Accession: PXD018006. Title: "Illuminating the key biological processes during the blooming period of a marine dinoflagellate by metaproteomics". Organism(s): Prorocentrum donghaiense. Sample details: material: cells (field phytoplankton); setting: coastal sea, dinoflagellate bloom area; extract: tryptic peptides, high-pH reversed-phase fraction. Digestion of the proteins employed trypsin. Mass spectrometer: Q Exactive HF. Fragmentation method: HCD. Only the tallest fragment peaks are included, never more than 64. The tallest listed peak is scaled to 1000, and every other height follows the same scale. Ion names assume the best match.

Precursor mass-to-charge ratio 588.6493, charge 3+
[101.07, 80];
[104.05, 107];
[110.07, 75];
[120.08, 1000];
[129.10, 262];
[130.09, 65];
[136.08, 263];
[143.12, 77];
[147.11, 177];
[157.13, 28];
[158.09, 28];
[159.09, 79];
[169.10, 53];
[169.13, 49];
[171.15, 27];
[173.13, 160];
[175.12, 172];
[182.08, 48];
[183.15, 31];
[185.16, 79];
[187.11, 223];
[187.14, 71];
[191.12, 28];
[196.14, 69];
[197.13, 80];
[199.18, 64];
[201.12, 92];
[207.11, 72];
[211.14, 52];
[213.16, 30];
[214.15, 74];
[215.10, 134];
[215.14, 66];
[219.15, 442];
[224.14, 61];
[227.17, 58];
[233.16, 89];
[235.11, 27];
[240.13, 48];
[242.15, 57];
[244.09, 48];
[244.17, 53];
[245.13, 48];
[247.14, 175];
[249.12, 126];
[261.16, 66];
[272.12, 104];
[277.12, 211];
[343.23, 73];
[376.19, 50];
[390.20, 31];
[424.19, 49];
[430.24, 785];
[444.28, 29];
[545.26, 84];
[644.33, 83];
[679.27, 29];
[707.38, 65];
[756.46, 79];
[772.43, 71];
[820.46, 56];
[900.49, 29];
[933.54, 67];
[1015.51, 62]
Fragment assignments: 101.07 Imm-Q, 120.08 Imm-F, 158.09 y1-NH3, 175.12 y1, 187.11 internal-VD-CO, 199.18 internal-LL-CO, 207.11 y4-NH3++, 215.10 internal-VD, 219.15 a2, 227.17 internal-LL, 233.16 internal-FL-CO, 244.09 internal-DQ, 247.14 b2, 249.12 internal-FE-CO, 261.16 internal-FL, 277.12 internal-FE, 376.19 b3, 390.20 internal-EFL, 424.19 internal-FEF, 430.24 y4, 545.26 y5, 644.33 y6, 707.38 b12-H2O++, 772.43 y7, 900.49 y8, 1015.51 y9
Putative peptide: VFEFLLDQKVDPSAR (near certain, 99%)
Mods: none
Chemical formula: C81H126N20O24
Intensity explained: 60%
Cleavages seen: 9 of 14
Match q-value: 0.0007
From protein: Fe2OG dioxygenase domain-containing protein (PCOR1329_LOCUS80222, A0ABN9XVN9)
Position in protein: 15-29
Precursor neutral mass: 1762.926 Da